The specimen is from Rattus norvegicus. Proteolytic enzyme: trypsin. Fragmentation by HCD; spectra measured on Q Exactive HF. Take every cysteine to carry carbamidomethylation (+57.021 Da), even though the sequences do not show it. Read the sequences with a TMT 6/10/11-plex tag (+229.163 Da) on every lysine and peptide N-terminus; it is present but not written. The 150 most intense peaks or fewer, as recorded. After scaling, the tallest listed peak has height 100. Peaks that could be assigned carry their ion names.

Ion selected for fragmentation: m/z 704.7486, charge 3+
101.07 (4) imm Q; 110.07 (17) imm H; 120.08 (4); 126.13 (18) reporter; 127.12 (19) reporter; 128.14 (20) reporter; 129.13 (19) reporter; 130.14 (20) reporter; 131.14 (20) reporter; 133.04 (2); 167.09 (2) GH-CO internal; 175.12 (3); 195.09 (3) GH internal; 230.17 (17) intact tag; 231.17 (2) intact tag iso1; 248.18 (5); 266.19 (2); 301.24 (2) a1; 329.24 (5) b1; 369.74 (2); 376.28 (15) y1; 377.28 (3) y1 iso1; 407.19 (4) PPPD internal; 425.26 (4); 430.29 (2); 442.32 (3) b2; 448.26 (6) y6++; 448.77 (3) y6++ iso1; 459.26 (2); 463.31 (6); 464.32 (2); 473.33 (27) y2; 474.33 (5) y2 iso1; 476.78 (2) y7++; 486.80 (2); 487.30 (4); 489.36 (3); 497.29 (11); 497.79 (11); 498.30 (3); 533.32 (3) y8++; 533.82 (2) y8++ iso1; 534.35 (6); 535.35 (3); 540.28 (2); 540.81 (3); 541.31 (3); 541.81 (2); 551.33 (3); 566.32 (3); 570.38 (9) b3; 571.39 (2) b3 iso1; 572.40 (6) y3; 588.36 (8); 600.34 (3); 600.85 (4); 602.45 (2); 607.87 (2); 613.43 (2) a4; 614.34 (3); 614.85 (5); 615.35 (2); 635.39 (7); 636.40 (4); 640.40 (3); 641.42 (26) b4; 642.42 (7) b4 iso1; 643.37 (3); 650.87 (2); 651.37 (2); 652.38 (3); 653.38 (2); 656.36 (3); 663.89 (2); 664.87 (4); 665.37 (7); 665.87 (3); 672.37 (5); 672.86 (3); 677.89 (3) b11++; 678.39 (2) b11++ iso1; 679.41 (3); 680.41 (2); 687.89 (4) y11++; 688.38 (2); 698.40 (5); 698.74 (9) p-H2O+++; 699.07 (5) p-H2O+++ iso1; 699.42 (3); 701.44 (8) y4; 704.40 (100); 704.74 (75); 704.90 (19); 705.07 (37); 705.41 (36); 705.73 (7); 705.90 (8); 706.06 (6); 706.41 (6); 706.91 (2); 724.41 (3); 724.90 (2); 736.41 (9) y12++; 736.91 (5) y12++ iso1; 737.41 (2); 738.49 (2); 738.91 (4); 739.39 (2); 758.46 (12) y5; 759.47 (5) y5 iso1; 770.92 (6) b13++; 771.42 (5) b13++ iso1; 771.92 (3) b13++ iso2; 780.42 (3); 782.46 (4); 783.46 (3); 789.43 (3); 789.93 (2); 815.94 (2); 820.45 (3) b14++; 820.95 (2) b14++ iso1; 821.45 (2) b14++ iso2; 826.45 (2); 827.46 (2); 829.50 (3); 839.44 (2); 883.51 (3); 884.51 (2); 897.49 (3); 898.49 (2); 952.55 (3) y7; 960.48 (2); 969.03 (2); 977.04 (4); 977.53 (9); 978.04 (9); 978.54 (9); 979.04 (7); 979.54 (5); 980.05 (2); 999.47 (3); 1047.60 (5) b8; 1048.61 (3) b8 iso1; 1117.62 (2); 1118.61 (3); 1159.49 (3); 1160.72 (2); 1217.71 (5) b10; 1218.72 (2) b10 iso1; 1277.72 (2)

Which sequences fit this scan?
#1 VLQAPPPDIGHGEVPK | confident, 99%

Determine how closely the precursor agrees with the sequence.
The expected m/z is 704.7454, making the error +4.5 ppm.

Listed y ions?
y1, y2, y3, y4, y5, y6, y7, y8, y11 and y12.

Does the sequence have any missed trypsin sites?
No missed cleavages.

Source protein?
Remodeling and spacing factor 1 (Rsf1, D3ZGQ8), residues 54 to 69 (not unique: other genes encoding it, 1).